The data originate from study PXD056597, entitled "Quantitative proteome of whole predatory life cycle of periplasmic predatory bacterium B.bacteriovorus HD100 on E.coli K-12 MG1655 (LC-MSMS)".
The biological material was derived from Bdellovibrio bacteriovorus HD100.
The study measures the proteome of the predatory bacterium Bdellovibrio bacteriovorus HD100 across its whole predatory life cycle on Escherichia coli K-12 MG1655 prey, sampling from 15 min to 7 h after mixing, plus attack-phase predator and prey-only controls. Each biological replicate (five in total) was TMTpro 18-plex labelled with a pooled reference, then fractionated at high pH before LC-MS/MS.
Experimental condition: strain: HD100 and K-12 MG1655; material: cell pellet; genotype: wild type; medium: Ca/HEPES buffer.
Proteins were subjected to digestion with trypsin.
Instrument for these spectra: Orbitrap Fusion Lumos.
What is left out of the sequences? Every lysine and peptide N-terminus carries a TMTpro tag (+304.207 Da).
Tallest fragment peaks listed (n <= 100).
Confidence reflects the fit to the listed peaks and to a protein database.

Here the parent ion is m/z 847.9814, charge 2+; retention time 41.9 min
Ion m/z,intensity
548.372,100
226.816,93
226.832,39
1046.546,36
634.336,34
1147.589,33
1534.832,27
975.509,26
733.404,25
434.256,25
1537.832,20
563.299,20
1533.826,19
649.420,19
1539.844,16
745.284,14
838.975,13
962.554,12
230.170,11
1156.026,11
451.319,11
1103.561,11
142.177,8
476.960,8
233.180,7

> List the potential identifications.
* EEAVNQATPK (firm)

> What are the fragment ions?
434.256 (b1) | 451.319 (y1) | 548.372 (y2) | 563.299 (b2) | 634.336 (b3) | 649.420 (y3) | 733.404 (b4) | 838.975 (parent-H2O²⁺) | 962.554 (y6) | 975.509 (b6) | 1046.546 (b7) | 1147.589 (b8)

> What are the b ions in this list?
b1, b2, b3, b4, b6, b7 and b8.